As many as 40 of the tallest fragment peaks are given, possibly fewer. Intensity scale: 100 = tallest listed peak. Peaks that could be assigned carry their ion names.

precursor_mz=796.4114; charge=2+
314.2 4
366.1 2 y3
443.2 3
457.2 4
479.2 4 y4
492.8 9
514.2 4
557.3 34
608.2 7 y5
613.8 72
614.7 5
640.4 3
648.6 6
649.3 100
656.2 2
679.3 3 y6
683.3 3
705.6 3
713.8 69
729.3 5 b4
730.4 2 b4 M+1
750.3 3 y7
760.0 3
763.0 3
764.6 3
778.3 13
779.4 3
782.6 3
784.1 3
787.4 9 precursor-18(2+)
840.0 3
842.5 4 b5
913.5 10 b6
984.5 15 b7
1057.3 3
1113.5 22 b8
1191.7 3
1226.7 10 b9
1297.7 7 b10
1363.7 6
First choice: (tmt)-NQEQLAAELAEF (99%)
Mods: a TMT 6/10/11-plex tag on the N-terminus; Error: -0.6 ppm; Share of listed intensity explained: 22%; Cleavages seen: 7 of 11; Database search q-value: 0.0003; Protein: Radixin (Rdx, Q5PQK5); Species: Rattus norvegicus

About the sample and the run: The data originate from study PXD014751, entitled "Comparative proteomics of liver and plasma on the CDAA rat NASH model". Sampled organism(s): Rattus norvegicus. Digest: trypsin. These are CID spectra acquired on Orbitrap Fusion Lumos. Low-resolution MS/MS; allow 0.5 m/z on fragment masses.